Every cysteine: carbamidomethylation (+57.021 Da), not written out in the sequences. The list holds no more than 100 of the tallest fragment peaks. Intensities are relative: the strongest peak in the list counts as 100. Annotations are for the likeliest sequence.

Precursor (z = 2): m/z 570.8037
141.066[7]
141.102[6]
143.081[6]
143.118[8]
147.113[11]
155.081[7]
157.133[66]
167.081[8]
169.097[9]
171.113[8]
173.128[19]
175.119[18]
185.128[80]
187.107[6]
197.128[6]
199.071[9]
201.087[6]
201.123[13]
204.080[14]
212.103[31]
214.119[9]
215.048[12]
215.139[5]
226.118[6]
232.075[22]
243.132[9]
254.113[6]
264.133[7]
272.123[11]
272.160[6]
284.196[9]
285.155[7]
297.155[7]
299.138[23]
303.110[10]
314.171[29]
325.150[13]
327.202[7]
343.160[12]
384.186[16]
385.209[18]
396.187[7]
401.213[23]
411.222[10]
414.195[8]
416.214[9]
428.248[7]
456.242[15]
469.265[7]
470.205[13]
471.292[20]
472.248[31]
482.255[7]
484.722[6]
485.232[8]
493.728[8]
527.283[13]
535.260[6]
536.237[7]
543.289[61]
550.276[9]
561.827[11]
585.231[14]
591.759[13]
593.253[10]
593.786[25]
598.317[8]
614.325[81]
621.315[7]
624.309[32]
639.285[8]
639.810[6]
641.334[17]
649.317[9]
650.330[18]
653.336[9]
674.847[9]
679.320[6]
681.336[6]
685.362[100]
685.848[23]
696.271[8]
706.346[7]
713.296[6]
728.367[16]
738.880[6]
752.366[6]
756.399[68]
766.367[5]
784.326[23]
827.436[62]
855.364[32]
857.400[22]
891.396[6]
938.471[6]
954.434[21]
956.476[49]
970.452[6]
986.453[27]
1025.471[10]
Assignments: y7 = 685.362, y6 = 614.325, b2 = 185.128, y8 = 756.399, a2 = 157.133, y9 = 827.436, y5 = 543.289, y10 = 956.476, y4 = 472.248, b3 = 314.171, y3 = 401.213, y1 = 175.119, b4 = 385.209, y3-NH3 = 384.186, b5 = 456.242, b6 = 527.283, EAAA internal = 343.160, EAA internal = 272.123, LE internal = 243.132, AP internal = 169.097, AAA internal = 214.119, b7 = 598.317, a5 = 428.248, AAAA internal = 285.155, AA internal = 143.081, EAA-H2O internal = 254.113, EA internal = 201.087, y10-H2O = 938.471, AP-CO internal = 141.102, LE-CO internal = 215.139
Best hit: ALEAAAAAAPER [99%]
Precursor mass error: -0.6 ppm | Share of listed intensity explained: 51% | Backbone bonds with an ion: 9 of 11 | Source protein: E3 ubiquitin-protein ligase ZNF598 (ZNF598, Q86UK7) | Protein positions: 13-24 | Protein's organism: Homo sapiens | Observed mass: 1139.593 Da | Order not fixed by the main ion series: A1-L2, P10-E11

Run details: The sample material stems from Homo sapiens. Fragmentation = HCD.